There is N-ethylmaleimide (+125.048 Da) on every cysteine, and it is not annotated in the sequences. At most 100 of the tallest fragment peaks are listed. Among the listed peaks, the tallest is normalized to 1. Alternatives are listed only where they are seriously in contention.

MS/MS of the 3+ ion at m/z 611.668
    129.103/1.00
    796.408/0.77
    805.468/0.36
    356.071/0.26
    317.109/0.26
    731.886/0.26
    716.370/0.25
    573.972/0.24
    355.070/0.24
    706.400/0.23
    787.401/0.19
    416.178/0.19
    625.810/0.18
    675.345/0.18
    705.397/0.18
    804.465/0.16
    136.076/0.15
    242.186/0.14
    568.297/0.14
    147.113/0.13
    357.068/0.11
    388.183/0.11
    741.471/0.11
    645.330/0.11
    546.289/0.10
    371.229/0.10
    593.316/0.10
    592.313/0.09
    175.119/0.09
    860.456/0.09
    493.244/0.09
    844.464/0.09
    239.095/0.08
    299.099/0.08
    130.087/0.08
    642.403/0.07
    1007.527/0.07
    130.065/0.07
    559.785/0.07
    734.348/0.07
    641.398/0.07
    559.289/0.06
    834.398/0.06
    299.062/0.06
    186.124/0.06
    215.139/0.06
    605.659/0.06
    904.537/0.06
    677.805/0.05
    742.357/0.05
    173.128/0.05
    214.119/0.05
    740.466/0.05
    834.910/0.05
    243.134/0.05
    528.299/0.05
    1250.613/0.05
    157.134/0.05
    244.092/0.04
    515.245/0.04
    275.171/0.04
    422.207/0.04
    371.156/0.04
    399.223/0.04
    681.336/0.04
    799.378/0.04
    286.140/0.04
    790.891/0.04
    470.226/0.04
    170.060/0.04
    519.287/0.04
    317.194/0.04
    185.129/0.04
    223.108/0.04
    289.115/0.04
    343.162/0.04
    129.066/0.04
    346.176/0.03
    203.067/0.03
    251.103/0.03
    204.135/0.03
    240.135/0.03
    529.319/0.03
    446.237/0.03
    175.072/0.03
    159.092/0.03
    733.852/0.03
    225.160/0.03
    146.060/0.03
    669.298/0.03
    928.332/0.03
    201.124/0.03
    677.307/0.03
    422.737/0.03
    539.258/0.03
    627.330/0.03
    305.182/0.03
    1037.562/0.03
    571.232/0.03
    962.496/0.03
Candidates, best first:
- LKELVDQYKAAQEAAR, almost certain, 99%
Modifications: none
Chemical formula: C80H133N23O26
Calculated mass: 1831.9792 Da
Explained intensity: 35%
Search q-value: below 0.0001
Protein match: Staphylococcal nuclease domain-containing protein 1 (Tudor-SN, Q9W0S7)
Position in protein: 890-905
Taxon: Drosophila melanogaster
Measured neutral mass: 1831.982 Da
Order not shown by the fragments: A11-Q12
Peak annotations: Y immonium = 136.076 | y1 = 175.119 | b2-NH3 = 225.160 | b2 = 242.186 | y3 = 317.194 | int(VDQ) = 343.162 | b3 = 371.229 | y8 2+ = 422.737 | y4 = 446.237 | y10-H2O 2+ = 559.289 | y10-NH3 2+ = 559.785 | y10 2+ = 568.297 | y15 3+ = 573.972 | precursor-H2O 3+ = 605.659 | y11 2+ = 625.810 | y6 = 645.330 | y12 2+ = 675.345 | y7 = 716.370 | y13 2+ = 731.886 | y14-H2O 2+ = 787.401 | y14 2+ = 796.408 | y8 = 844.464 | y15 2+ = 860.456 | y9 = 1007.527 | y11 = 1250.613
Likely co-fragmented peptide: DSNVVLVAM(ox)AGK, 2+, precursor 610.32. Ions: y1 = 147.113 | b2 = 203.067 | y2 = 204.135 | y3 = 275.171 | b3 = 317.109 | b4 = 416.178 | y4 = 422.207 | y5 = 493.244 | b5 = 515.245 | y6 = 592.313 | y7 = 705.397 | y8 = 804.465

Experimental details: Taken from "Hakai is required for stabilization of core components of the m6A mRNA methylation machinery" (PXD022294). The sample under study is from Drosophila melanogaster. Recorded for this sample: strain: S2R+; material: cells; genotype: control knockdown (lacZ dsRNA). Proteins were digested with trypsin. For these measurements the instrument was Q Exactive Plus and fragmentation was done by HCD.